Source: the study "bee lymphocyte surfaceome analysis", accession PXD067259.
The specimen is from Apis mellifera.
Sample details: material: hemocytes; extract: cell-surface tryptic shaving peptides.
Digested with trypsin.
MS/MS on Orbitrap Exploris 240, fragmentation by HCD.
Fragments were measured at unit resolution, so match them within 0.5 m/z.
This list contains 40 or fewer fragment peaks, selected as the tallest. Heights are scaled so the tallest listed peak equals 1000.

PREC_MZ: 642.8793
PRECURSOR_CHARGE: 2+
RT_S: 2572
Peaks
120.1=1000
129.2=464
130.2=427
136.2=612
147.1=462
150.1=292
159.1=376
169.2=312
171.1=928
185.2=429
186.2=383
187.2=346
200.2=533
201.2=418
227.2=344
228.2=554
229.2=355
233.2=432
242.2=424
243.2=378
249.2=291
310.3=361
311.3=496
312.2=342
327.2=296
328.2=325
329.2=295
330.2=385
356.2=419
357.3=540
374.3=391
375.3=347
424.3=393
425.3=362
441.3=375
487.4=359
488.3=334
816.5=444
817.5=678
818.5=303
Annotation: 147.1 (y1 +K); 374.3 (y3 +NI); 487.4 (y4 +L); 816.5 (y7 +TEV); 171.1 (b2 +LG); 242.2 (b3 +A); 356.2 (b4 +N); 129.2 (y1-H2O)
Proposed sequence: LGANITEVLNIK
ID confidence: 99%
Elemental formula: C57H101N15O18; Calculated monoisotopic mass: 1283.7449 Da; Precursor error: -0.7 ppm; Explained intensity: 23%; Bonds covered: 7 of 11; Species: Apis mellifera; Neutral mass: 1283.744 Da